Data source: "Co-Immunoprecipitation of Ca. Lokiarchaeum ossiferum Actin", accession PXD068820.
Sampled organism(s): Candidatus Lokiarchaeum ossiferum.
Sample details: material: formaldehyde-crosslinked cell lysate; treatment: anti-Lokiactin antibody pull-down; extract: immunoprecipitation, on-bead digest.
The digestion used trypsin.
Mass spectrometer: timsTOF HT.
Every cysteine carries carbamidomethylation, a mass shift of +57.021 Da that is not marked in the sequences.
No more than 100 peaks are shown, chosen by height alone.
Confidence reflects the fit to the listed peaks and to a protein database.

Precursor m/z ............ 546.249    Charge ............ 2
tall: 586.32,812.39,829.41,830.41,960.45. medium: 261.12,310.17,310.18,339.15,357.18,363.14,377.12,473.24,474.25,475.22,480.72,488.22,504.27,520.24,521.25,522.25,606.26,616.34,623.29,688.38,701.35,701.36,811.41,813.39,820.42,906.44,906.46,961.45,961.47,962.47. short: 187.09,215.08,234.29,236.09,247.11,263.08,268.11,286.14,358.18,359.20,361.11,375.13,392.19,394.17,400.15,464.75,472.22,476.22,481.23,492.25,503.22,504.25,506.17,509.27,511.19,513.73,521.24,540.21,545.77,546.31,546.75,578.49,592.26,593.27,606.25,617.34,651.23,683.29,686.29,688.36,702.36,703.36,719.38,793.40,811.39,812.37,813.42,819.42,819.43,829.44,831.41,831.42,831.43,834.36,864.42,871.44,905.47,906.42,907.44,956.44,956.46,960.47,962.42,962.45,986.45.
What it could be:
1. MMQDLYYK	very high
Modifications: none | Chemical formula: C49H74N10O14S2 | Theoretical neutral mass: 1090.4827 Da | Protein: Butyrate:acetyl-CoA coenzyme A-transferase (NEF87_002049, A0ABY6HTJ0) | Taxon: Candidatus Lokiarchaeum | Order taken from the database: Y7-K8
Fragment assignments:
y2	310.17
int(QDL)	357.18
int(QDL)+i	358.18
int(MQD)	375.13
y7-NH3^2	472.22
y3	473.24
int(MQDL)	488.22
b4	506.17
int(QDLY)	520.24
int(QDLY)+i	521.24
y4	586.32
y5	701.35
y6-H2O	811.39
y6-NH3	812.39
y6-NH3+i	813.39
y6	829.41
y6+i	830.41
y6+2i	831.41
y7	960.45
y7+i	961.45
y7+2i	962.45